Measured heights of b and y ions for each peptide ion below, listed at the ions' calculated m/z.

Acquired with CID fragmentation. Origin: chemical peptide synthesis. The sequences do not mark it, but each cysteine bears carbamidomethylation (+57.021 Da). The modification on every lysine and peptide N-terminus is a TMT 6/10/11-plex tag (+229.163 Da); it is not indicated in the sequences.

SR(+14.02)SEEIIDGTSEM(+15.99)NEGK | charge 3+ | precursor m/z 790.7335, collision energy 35
352.200 ... 2 <b4(2+)>
376.276 ... 4 <y1>
416.722 ... 6 <b5(2+)>
433.297 ... 18 <y2>
473.264 ... 4 <b6(2+)>
529.806 ... 8 <b7(2+)>
562.340 ... 7 <y3>
587.319 ... 75 <b8(2+)>
599.285 ... 1 <y9(2+)>
615.830 ... 3 <b9(2+)>
656.798 ... 1 <y10(2+)>
666.354 ... 6 <b10(2+)>
676.383 ... 13 <y4>
709.870 ... 5 <b11(2+)>
713.340 ... 1 <y11(2+)>
769.882 ... 100 <y12(2+)>
774.391 ... 15 <b12(2+)>
823.418 ... 6 <y5>
832.436 ... 3 <b5>
847.909 ... 10 <b13(2+)>
904.930 ... 9 <b14(2+)>
945.520 ... 4 <b6>
952.461 ... 3 <y6>
969.452 ... 16 <b15(2+)>
997.962 ... 2 <b16(2+)>
1039.493 ... 4 <y7>
1058.604 ... 5 <b7>
1173.631 ... 8 <b8>
1197.562 ... 20 <y9>
1230.653 ... 2 <b9>
1312.589 ... 2 <y10>
1331.700 ... 2 <b10>
1547.775 ... 1 <b12>

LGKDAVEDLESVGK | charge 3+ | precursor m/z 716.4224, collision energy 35
310.202 ... 1 <y4(2+)>
343.254 ... 11 <b1>
374.724 ... 1 <y5(2+)>
376.276 ... 32 <y1>
379.270 ... 2 <b3(2+)>
400.276 ... 11 <b2>
431.266 ... 3 <y6(2+)>
433.297 ... 39 <y2>
436.784 ... 46 <b4(2+)>
472.302 ... 12 <b5(2+)>
488.779 ... 3 <y7(2+)>
521.837 ... 17 <b6(2+)>
532.366 ... 20 <y3>
553.301 ... 3 <y8(2+)>
586.358 ... 24 <b7(2+)>
602.835 ... 8 <y9(2+)>
619.398 ... 39 <y4>
638.353 ... 7 <y10(2+)>
643.871 ... 100 <b8(2+)>
695.867 ... 35 <y11(2+)>
700.414 ... 43 <b9(2+)>
748.440 ... 17 <y5>
757.534 ... 3 <b3>
764.935 ... 55 <b10(2+)>
808.451 ... 41 <b11(2+)>
857.985 ... 32 <b12(2+)>
861.524 ... 29 <y6>
872.561 ... 7 <b4>
874.496 ... 9 <y12(2+)>
886.496 ... 10 <b13(2+)>
903.006 ... 17 <y13(2+)>
943.598 ... 6 <b5>
976.551 ... 10 <y7>
1042.666 ... 2 <b6>
1105.594 ... 5 <y8>
1204.662 ... 1 <y9>
1275.699 ... 27 <y10>
1286.736 ... 2 <b8>

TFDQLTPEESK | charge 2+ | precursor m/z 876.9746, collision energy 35
331.218 ... 5 <b1>
376.276 ... 6 <y1>
460.250 ... 1 <y6(2+)>
463.308 ... 19 <y2>
478.286 ... 6 <b2>
592.350 ... 20 <y3>
593.313 ... 100 <b3>
721.393 ... 23 <y4>
818.446 ... 83 <y5>
834.456 ... 27 <b5>
919.493 ... 31 <y6>
935.504 ... 42 <b6>
1032.578 ... 13 <y7>
1160.636 ... 41 <y8>
1161.599 ... 33 <b8>
1275.663 ... 7 <y9>
1290.641 ... 11 <b9>
1377.674 ... 3 <b10>
1422.731 ... 7 <y10>

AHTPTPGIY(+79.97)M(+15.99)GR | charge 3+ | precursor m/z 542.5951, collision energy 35
175.119 ... 1 <y1>
219.637 ... 1 <b2(2+)>
270.161 ... 3 <b3(2+)>
301.207 ... 2 <b1>
369.211 ... 20 <b5(2+)>
379.176 ... 1 <y3>
396.659 ... 2 <y6(2+)>
438.266 ... 9 <b2>
445.186 ... 100 <y7(2+)>
446.248 ... 62 <b7(2+)>
495.709 ... 26 <y8(2+)>
502.790 ... 4 <b8(2+)>
594.760 ... 4 <y10(2+)>
622.206 ... 5 <y4>
624.305 ... 2 <b9(2+)>
697.823 ... 1 <b10(2+)>
726.333 ... 6 <b11(2+)>
735.290 ... 6 <y5>
737.414 ... 40 <b5>
792.311 ... 7 <y6>
889.364 ... 25 <y7>
891.489 ... 3 <b7>
990.411 ... 1 <y8>
1087.464 ... 1 <y9>

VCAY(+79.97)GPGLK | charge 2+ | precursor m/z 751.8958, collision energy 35
322.221 ... 2 <y4(2+)>
329.239 ... 89 <b1>
376.276 ... 100 <y1>
472.246 ... 4 <y6(2+)>
489.269 ... 87 <b2>
546.381 ... 11 <y3>
560.306 ... 34 <b3>
587.780 ... 29 <y8(2+)>
643.434 ... 64 <y4>
700.456 ... 83 <y5>
803.336 ... 44 <b4>
860.357 ... 37 <b5>
943.485 ... 43 <y6>
957.410 ... 5 <b6>
1014.432 ... 100 <b7>
1127.516 ... 74 <b8>
1174.553 ... 38 <y8>

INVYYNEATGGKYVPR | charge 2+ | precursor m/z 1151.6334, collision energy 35
343.254 ... 11 <b1>
371.240 ... 3 <y3>
457.297 ... 59 <b2>
534.303 ... 7 <y4>
556.366 ... 64 <b3>
589.348 ... 2 <y9(2+)>
653.869 ... 1 <y10(2+)>
710.891 ... 6 <y11(2+)>
719.429 ... 71 <b4>
792.423 ... 9 <y12(2+)>
873.954 ... 19 <y13(2+)>
882.492 ... 43 <b5>
884.985 ... 40 <b12(2+)>
891.561 ... 8 <y5>
923.488 ... 12 <y14(2+)>
948.583 ... 26 <y6>
966.517 ... 48 <b13(2+)>
980.510 ... 47 <y15(2+)>
996.535 ... 36 <b6>
1005.604 ... 54 <y7>
1016.051 ... 85 <b14(2+)>
1064.578 ... 18 <b15(2+)>
1106.652 ... 53 <y8>
1125.578 ... 61 <b7>
1177.689 ... 100 <y9>
1196.615 ... 27 <b8>
1297.663 ... 16 <b9>
1306.732 ... 30 <y10>
1354.684 ... 6 <b10>
1411.706 ... 5 <b11>
1420.775 ... 62 <y11>
1583.838 ... 76 <y12>
1746.901 ... 84 <y13>
1768.963 ... 8 <b12>
1845.970 ... 18 <y14>
1932.027 ... 13 <b13>
1960.013 ... 47 <y15>

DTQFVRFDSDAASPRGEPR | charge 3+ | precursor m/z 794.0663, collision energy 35
272.172 ... 22 <y2>
345.197 ... 2 <b1>
458.236 ... 2 <y4>
470.752 ... 19 <y9(2+)>
488.774 ... 3 <b6(2+)>
528.265 ... 2 <y10(2+)>
571.781 ... 7 <y11(2+)>
619.822 ... 13 <b8(2+)>
711.390 ... 3 <y6>
721.372 ... 18 <b4>
780.879 ... 2 <y14(2+)>
820.440 ... 1 <b5>
835.405 ... 1 <b13(2+)>
869.459 ... 2 <y8>
883.931 ... 2 <b14(2+)>
940.496 ... 6 <y9>
961.982 ... 2 <b15(2+)>
967.977 ... 1 <y17(2+)>
976.541 ... 1 <b6>
990.492 ... 3 <b16(2+)>
1018.501 ... 4 <y18(2+)>
1055.523 ... 100 <y10>
1103.540 ... 3 <b18(2+)>
1142.555 ... 2 <y11>
1238.637 ... 6 <b8>
1440.696 ... 8 <b10>

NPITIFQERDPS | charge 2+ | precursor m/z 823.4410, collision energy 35
344.213 ... 13 <b1>
441.266 ... 2 <b2>
474.231 ... 3 <y4>
554.350 ... 4 <b3>
603.273 ... 1 <y5>
655.398 ... 6 <b4>
664.880 ... 42 <b9(2+)>
722.393 ... 100 <b10(2+)>
731.332 ... 2 <y6>
768.482 ... 6 <b5>
770.920 ... 6 <b11(2+)>
878.400 ... 7 <y7>
915.550 ... 4 <b6>
991.484 ... 4 <y8>
1043.609 ... 3 <b7>
1092.532 ... 7 <y9>
1172.651 ... 5 <b8>
1205.616 ... 1 <y10>
1302.669 ... 23 <y11>